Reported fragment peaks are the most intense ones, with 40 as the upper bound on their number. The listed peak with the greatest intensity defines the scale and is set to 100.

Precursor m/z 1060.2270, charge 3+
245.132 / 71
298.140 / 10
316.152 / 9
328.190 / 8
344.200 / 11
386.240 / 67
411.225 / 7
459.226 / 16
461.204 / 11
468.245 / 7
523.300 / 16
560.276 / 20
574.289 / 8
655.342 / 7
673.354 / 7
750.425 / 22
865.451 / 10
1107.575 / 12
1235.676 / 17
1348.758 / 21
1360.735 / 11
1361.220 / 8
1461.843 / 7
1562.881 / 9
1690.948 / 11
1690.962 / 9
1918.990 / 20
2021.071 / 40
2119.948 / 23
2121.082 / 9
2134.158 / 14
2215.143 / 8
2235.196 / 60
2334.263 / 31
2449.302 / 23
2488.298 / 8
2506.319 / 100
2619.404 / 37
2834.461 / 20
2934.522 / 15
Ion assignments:
2506.319 y24
245.132 b2
386.240 y4
2235.196 y21
2021.071 y19
2619.404 y25
2334.263 y22
2449.302 y23
750.425 y7
1348.758 y12
560.276 b5
1235.676 y11
459.226 b4
523.300 y5
2934.522 y28
2134.158 y20
1107.575 y10
1360.735 y26 2+
344.200 b3
1690.948 y16
298.140 VDT-H2O internal
865.451 y8
1562.881 y14
316.152 VDT internal
2488.298 y24-H2O
673.354 b6
1461.843 y13
655.342 b6-H2O
Leading candidate: MLVDTLGDVTITNDGATILKEIDVQHPAAK - confident, 99%
Formula: C138H232N36O47S
Calculated mass: 3177.6591 Da
Mass error: +0.0 ppm
Bond coverage: 20 of 29
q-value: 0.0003
Protein match: Archaeal thermosome subunit (ths2, A0A060HGQ0)
Species: Nitrososphaera viennensis
Precursor neutral mass: 3177.659 Da

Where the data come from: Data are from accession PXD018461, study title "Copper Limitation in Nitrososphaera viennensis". Source species: Nitrososphaera viennensis EN76. The sample: strain: EN76; material: cells; treatment: copper limitation (TETA chelator); time: 13 days; extract: TRIzol protein extract. Proteolysis: trypsin. Tandem mass spectra were obtained on Q Exactive Plus. The peak lists were processed by MaxQuant, which moves fragments of known charge to their 1+ m/z.